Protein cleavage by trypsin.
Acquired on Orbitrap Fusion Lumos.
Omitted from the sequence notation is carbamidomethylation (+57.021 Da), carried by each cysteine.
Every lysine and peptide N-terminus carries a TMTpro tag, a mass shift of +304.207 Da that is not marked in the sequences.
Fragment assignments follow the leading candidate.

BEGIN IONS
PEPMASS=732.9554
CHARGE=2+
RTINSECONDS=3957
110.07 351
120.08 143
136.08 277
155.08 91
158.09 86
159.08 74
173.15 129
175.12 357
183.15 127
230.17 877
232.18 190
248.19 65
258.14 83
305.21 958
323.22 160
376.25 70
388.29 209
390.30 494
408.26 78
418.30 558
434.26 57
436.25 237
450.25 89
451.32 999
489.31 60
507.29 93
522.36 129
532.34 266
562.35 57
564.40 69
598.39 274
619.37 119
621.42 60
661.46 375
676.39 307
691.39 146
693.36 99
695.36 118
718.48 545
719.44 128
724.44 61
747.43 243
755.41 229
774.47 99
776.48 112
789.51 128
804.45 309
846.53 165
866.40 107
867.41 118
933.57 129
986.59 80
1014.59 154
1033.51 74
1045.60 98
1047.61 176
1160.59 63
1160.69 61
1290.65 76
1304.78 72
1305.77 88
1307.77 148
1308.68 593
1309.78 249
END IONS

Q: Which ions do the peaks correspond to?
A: 305.21 [intact tag], 390.30 [a1], 418.30 [b1], 451.32 [y1], 532.34 [b2], 564.40 [y2], 619.37 [b3], 661.46 [y3], 676.39 [b4], 718.48 [y4], 719.44 [a5], 724.44 [precursor-17^2+], 747.43 [b5], 789.51 [y5], 804.45 [b6], 846.53 [y6], 933.57 [y7], 986.59 [a8], 1014.59 [b8], 1047.61 [y8]

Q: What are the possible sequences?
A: INSGAGPLK
Confidence in the match: 0.99

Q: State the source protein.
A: Transcription factor SOX-5 (Sox5, P35710), residues 422 to 430.

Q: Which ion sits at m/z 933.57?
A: Peak m/z 933.57 -> y7: the last 7 residues (SGAGPLK), charge 1+.